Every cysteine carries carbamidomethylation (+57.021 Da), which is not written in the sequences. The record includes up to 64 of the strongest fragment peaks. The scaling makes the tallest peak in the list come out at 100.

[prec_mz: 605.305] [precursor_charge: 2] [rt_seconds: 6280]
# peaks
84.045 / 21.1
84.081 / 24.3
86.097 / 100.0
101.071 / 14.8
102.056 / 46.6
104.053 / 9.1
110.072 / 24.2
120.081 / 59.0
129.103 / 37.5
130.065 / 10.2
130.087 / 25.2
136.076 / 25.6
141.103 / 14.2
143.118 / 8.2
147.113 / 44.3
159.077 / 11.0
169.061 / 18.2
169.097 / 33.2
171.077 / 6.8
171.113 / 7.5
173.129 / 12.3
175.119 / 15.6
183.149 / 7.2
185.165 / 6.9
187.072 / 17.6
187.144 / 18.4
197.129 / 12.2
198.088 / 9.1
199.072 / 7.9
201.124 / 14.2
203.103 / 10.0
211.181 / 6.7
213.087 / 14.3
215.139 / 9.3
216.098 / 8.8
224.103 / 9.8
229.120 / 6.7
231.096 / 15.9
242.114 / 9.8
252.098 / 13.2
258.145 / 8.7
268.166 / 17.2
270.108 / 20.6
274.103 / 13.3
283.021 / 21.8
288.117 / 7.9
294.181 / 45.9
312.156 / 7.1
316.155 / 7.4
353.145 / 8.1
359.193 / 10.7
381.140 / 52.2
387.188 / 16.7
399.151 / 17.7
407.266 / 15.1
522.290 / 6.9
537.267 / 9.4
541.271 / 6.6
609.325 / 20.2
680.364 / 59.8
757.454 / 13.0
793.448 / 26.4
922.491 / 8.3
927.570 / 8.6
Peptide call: EGTEIASDIFK
Certainty: 99%
Modified residues: none
Chemical formula: C53H84N12O20
Calculated monoisotopic mass: 1208.5925 Da
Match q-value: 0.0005
Measured neutral mass: 1208.595 Da
Stretches of unproven order: E1-G2
Peak labels: 147.113 [y_1] | 294.181 [y_2] | 407.266 [y_3] | 522.290 [y_4] | 609.325 [y_5] | 680.364 [y_6] | 793.448 [y_7] | 922.491 [y_8] | 187.072 [b_2] | 288.117 [b_3] | 129.103 [y_1-H2O] | 130.087 [y_1-NH3] | 169.061 [b_2-H2O] | 270.108 [b_3-H2O] | 399.151 [b_4-H2O] | 102.056 [a_1] | 159.077 [a_2] | 201.124 [internal DI-CO] | 203.103 [internal TE-CO] | 213.087 [internal TE-H2O] | 229.120 [internal DI] | 231.096 [internal TE] | 274.103 [internal ASD] | 387.188 [internal IASD] | 84.045 [immonium E-H2O] | 84.081 [immonium K-NH3] | 86.097 [immonium L/I] | 120.081 [immonium F]

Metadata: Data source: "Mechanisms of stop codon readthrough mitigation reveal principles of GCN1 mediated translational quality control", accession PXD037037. Species listed for the study: Caenorhabditis elegans and Homo sapiens. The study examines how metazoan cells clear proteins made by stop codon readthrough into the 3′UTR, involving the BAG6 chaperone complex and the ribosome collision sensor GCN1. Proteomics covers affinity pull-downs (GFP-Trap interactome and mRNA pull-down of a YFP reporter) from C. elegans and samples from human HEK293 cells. The proteins were cleaved with trypsin. Measured on Q Exactive HF (HCD).